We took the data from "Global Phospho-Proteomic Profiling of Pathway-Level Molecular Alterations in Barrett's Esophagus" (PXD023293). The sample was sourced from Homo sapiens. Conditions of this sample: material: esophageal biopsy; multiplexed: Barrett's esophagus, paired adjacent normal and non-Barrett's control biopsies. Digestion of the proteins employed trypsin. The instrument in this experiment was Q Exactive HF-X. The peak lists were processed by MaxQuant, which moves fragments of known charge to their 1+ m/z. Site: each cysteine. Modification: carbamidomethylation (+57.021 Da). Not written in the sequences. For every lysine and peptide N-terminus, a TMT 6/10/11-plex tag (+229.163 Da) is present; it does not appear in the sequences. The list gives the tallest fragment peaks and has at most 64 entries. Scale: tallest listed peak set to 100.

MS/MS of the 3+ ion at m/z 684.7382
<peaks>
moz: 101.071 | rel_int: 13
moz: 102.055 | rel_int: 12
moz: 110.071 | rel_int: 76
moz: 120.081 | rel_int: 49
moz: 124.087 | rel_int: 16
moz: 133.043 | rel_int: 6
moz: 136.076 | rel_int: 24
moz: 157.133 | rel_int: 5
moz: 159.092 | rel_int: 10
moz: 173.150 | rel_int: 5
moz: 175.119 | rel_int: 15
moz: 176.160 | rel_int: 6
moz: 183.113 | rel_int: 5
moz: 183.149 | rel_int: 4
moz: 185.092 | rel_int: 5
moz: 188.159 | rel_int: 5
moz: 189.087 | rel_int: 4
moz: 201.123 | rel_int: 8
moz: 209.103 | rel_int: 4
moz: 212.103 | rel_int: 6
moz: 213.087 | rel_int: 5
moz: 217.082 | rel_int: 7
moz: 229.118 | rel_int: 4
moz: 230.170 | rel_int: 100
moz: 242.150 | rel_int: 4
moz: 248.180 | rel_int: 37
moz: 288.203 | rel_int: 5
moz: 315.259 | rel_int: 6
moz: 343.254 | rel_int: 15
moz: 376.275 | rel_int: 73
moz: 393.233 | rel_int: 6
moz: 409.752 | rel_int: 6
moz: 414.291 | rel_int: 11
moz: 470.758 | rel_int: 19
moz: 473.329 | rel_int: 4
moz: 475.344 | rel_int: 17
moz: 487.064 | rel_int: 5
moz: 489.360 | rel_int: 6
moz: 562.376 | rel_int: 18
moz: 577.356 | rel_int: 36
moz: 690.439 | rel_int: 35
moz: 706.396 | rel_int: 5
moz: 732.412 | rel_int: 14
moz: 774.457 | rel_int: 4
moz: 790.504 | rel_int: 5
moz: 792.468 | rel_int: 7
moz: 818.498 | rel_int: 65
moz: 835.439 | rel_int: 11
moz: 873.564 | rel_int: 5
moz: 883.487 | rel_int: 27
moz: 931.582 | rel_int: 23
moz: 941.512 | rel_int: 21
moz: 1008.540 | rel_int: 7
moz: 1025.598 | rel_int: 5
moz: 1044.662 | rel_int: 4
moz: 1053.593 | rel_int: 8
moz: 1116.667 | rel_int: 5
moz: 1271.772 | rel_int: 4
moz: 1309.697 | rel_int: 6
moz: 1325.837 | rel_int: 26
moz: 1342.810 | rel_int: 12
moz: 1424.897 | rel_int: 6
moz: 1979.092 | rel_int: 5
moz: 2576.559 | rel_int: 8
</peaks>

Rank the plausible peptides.
LAYLQILSEETSVK
ID confidence: confident

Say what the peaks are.
y(1) at 376.275, y(2) at 475.344, y(3) at 562.376, y(5) at 792.468, y(7) at 1008.540, b(1) at 343.254, b(2) at 414.291, b(3) at 577.356, b(4) at 690.439, b(5) at 818.498, b(6) at 931.582, b(7) at 1044.662, y(5)-H2O at 774.457, a(1) at 315.259, a(5) at 790.504, imm(Q) at 101.071, imm(E) at 102.055, imm(Y) at 136.076, whole tag at 230.170

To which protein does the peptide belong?
Interferon-induced, double-stranded RNA-activated protein kinase (EIF2AK2, P19525), residues 160 to 173.